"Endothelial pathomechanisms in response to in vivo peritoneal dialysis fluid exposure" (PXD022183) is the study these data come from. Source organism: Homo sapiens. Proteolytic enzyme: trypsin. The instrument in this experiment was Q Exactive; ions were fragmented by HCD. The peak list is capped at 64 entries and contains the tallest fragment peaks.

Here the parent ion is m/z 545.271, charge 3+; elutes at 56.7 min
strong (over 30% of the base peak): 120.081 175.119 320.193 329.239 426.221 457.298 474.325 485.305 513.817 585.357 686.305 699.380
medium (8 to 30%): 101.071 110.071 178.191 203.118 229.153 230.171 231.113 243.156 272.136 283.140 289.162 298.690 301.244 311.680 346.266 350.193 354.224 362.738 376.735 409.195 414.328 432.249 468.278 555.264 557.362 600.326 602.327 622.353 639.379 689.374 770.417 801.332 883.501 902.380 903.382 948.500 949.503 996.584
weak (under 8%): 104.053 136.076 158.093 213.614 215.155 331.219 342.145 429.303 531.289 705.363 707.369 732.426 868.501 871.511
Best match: [+229.1629]-VQQFTDMEHNR
Confidence in the match: confident
Alternative assignments: -
Mods: a TMT 6/10/11-plex tag on the N-terminus
Calculated monoisotopic mass: 1632.7881 Da
Matched intensity: 49%
Cleavages seen: 10 of 10
Species: Homo sapiens
Measured neutral mass: 1632.791 Da
Peptide ends: one end was not made by the enzyme
Order not shown by the fragments: none
Assigned peaks:
175.119: y1
289.162: y2
426.221: y3
213.614: y3(2+)
555.264: y4
686.305: y5
801.332: y6
902.380: y7
329.239: b1
457.298: b2
585.357: b3
732.426: b4
948.500: b6
158.093: y1-NH3
272.136: y2-NH3
409.195: y3-NH3
301.244: a1
429.303: a2
557.362: a3
101.071: Q immonium
104.053: M immonium
110.071: H immonium
120.081: F immonium
230.171: intact tag
903.382: y7 13C